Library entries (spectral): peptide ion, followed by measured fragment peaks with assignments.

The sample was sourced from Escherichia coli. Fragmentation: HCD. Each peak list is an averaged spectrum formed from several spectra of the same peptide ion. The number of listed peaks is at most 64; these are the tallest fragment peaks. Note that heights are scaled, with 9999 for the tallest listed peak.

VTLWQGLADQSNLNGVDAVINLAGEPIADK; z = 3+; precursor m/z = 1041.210
215.140  1528 <int. TL>
226.119  1449
227.104  1413 <int. EP>
229.156  1858
230.114  1302
244.130  2539 <y2-H2O>
262.141  1535 <y2>
282.181  865 <int. PIA>
284.125  1327 <int. GEP>
296.198  2318 <b3-H2O>
302.592  1127
326.208  2015
333.177  3879 <y3>
344.181  1171
360.194  1051
365.221  930
398.212  904
453.246  1063
454.244  907
472.289  879 <a4>
500.283  1687 <b4>
527.284  976
543.316  9999 <y5>
625.323  1071
626.334  1382
627.323  1892
628.344  2020 <b5>
672.356  1219 <y6>
685.365  897 <b6>
696.341  1092
714.364  935
719.415  946
729.383  5546 <y7>
742.387  867
798.444  1983 <b7>
799.906  906
800.417  6869 <y8>
809.409  1012
852.477  1293 <b8-NH3>
869.492  2042 <b8>
871.458  940
887.510  3881
888.498  1206
913.490  2331 <y9>
942.003  980
997.433  1142
1010.516  886 <y10-NH3>
1027.546  5517 <y10>
1028.567  2607
1067.517  1201
1112.564  878 <b10>
1114.561  1317
1140.627  6645 <y11>
1141.645  3552 <y11 13C>
1142.631  1433 <y11 13C2>
1239.678  2081 <y12>
1240.663  884 <y12 13C>
1245.618  932
1311.691  1326 <y26^2>
1385.691  1172
1425.760  2208 <y14>
1426.772  4113
1427.747  1820
1695.881  989 <y17>
Certainty: very strong

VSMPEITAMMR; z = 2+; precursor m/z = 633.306
101.072  1312
102.055  922 <imm(E)>
104.053  9999 <imm(M)>
110.072  2147
115.087  568
116.071  1384
120.081  3830
129.103  2617
130.087  685
136.076  2634
141.102  753
143.082  404
143.118  1295
147.113  1141
155.082  563
157.134  989
158.093  462 <y1-NH3>
159.092  934
159.113  1172 <a2>
169.098  1204 <b2-H2O>
169.134  635
173.129  775
175.119  2907 <y1>
183.113  704
183.150  899
185.129  1044
185.165  811
187.108  2502 <b2>
191.085  368
197.129  772 <int. IT-H2O>
199.108  2280 <int. PE-CO>
199.181  425
201.124  1452
211.145  740
212.103  648
213.160  466
215.139  1056 <int. IT>
217.136  839
226.119  771
227.103  4751 <int. PE>
243.134  503 <int. EI>
244.130  2106
272.172  2075
300.138  972 <b3-H2O>
340.188  1034 <int. PEI>
358.142  521 <int. MPE>
437.201  530 <y3>
465.731  475 <y8-H2O^2>
474.737  4541 <y8^2>
508.237  1142 <y4>
540.257  651 <y9^2>
609.285  3618 <y5>
722.370  4167 <y6>
851.413  2549 <y7>
948.466  9735 <y8>
1079.505  705 <y9>
1166.539  807 <y10>
Certainty: very strong